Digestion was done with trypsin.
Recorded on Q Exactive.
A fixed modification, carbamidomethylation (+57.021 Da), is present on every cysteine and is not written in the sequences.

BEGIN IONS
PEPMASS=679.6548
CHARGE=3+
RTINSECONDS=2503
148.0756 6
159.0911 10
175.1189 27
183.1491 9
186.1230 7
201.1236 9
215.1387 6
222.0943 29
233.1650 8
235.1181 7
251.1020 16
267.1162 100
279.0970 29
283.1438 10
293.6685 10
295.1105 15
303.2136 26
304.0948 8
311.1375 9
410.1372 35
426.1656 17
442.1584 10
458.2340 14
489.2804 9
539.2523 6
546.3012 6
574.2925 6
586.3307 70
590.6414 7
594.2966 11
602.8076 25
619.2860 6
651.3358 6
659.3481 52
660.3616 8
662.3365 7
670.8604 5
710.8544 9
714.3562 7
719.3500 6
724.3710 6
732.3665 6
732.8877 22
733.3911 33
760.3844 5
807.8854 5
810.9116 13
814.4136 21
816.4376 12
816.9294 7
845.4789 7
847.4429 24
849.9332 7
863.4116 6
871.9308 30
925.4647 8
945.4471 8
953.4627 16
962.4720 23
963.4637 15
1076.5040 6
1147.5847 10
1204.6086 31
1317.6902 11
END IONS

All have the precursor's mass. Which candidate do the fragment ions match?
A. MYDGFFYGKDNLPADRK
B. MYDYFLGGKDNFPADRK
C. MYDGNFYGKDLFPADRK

Answer: B

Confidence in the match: firm, 99%
Ion assignments:
int GK 186.1230
int YD-CO 251.1020
a2 267.1162
int YD 279.0970
int YF-CO 283.1438
y5 2+ 293.6685
b2 295.1105
y2 303.2136
int YF 311.1375
b3 410.1372
int DYF 426.1656
int YDY 442.1584
y4 489.2804
int DYFL 539.2523
y10 2+ 574.2925
y5 586.3307
y11-NH3 2+ 594.2966
y11 2+ 602.8076
y12 2+ 659.3481
y13-NH3 2+ 724.3710
y13 2+ 732.8877
y6 733.3911
y14 2+ 814.4136
y7 847.4429
y15-NH3 2+ 863.4116
y15 2+ 871.9308
y8-NH3 945.4471
y16 2+ 953.4627
y8 962.4720
y10 1147.5847
y11 1204.6086
y12 1317.6902